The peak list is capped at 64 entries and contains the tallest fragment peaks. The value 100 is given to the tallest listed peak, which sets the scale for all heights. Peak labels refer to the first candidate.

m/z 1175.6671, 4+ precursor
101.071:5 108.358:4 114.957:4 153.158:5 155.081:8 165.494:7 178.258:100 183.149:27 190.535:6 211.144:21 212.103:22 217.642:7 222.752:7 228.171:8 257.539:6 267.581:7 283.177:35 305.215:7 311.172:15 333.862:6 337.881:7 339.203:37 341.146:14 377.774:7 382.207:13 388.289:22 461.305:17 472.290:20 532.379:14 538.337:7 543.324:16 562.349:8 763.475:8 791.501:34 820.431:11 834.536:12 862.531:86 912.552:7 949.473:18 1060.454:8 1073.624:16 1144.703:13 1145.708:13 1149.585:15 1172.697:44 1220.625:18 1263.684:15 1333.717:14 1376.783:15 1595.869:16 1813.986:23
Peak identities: 862.531 b6, 1172.697 b10, 339.203 int. PLQ, 791.501 b5, 1813.986 y17, 212.103 int. PGG, 472.290 y4, 1220.625 y11, 949.473 y8, 543.324 y5, 1073.624 b9, 311.172 int. PGGV, 1149.585 y10, 341.146 int. PQD, 532.379 b2, 1333.717 y12, 1145.708 a10 13C, 1144.703 a10, 382.207 int. LPNG, 834.536 a6, 820.431 y7, 305.215 intact tag, 101.071 imm Q
Assignment: VK(tmtpro)TSAAPGGVPLQPQDLEFTK(tmtpro)LPNGLVIASLENYAPLSR
P(correct): 90%
Competing matches: none in contention
Calculated monoisotopic mass: 4698.6246 Da
Mass error: +3.1 ppm
Share of listed intensity explained: 55%
Bonds covered: 13 of 38
Organism: Mus musculus
Precursor neutral mass: 4698.639 Da
Order not shown by the fragments: V1-K2, T3-A5, P7-G9, P11-L22, P23-V27, S30-L31, N33-Y34, P36-R39

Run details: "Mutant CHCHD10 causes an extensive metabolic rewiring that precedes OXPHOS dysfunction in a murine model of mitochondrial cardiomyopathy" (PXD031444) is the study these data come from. This sample is of Mus musculus origin. Conditions of this sample: material: heart. Enzyme used for proteolysis: trypsin. Mass spectrometer Orbitrap Fusion Lumos, fragmentation HCD.